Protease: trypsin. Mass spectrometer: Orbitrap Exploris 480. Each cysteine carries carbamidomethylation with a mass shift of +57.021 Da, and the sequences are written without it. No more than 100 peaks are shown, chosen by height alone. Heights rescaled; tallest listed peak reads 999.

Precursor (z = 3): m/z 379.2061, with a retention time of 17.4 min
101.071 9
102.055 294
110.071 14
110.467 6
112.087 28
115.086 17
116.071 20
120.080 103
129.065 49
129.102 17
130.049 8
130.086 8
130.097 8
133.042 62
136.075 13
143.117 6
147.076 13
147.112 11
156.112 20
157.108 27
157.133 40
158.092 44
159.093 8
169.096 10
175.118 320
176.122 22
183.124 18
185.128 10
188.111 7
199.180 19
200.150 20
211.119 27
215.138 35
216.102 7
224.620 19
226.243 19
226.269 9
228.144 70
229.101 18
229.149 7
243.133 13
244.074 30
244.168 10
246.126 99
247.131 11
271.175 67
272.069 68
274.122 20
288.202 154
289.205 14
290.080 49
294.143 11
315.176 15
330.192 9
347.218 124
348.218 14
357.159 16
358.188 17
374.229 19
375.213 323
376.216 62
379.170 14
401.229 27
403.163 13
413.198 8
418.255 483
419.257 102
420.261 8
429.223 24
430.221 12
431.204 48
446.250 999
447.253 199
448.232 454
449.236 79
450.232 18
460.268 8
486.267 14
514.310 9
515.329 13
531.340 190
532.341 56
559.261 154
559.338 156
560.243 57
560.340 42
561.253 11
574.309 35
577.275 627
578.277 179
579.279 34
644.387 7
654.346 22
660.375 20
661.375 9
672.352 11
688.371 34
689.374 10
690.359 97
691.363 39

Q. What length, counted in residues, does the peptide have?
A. Peptide length = 9 residues.

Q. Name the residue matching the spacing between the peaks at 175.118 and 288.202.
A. The distance between the peaks is 113.084, which fits the residue mass of leucine or isoleucine (L/I), 113.084.

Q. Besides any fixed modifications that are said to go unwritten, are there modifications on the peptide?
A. No modification to report.

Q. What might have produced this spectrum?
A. RAFALECIR
Conf.: high
Competing matches: none found

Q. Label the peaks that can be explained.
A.
* 102.06 = imm E
* 112.09 = imm R-NH3
* 120.08 = imm F
* 133.04 = imm C(cam)
* 157.11 = y1-H2O
* 157.13 = int(AL-CO)
* 158.09 = y1-NH3
* 175.12 = y1
* 176.12 = y1 isotope
* 185.13 = int(AL)
* 188.11 = b3^2
* 200.15 = a2
* 211.12 = b2-NH3
* 215.14 = int(LE-CO)
* 224.62 = y3^2
* 228.14 = b2
* 229.15 = b2 isotope
* 243.13 = int(LE)
* 246.13 = int(CI-CO)
* 247.13 = int(CI-CO) isotope
* 271.18 = y2-NH3
* 272.07 = int(EC-H2O)
* 274.12 = int(CI)
* 288.20 = y2
* 289.21 = y2 isotope
* 290.08 = int(EC)
* 347.22 = a3
* 348.22 = a3 isotope
* 358.19 = b3-NH3
* 375.21 = b3
* 376.22 = b3 isotope
* 403.16 = int(LEC)
* 418.26 = a4
* 419.26 = a4 isotope
* 420.26 = a4 2nd isotope
* 429.22 = b4-NH3
* 430.22 = y3-H2O
* 431.20 = y3-NH3
* 446.25 = b4
* 447.25 = b4 isotope
* 448.23 = y3
* 449.24 = y3 isotope
* 531.34 = a5
* 532.34 = a5 isotope
* 559.26 = y4-H2O
* 559.34 = b5
* 560.24 = y4-NH3
* 560.34 = b5 isotope
* 577.28 = y4
* 578.28 = y4 isotope
* 579.28 = y4 2nd isotope
* 672.35 = y5-H2O
* 688.37 = b6
* 689.37 = b6 isotope
* 690.36 = y5
* 691.36 = y5 isotope

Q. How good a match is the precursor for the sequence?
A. That is an error of -0.3 ppm, since the calculated m/z is 379.2062.

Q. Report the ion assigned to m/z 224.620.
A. The peak at m/z 224.620 belongs to y3^2, i.e. the last 3 residues (CIR), charge 2+.

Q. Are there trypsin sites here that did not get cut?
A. Missed after R1; count 1.

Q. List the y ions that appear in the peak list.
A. y1, y2, y3, y4 and y5.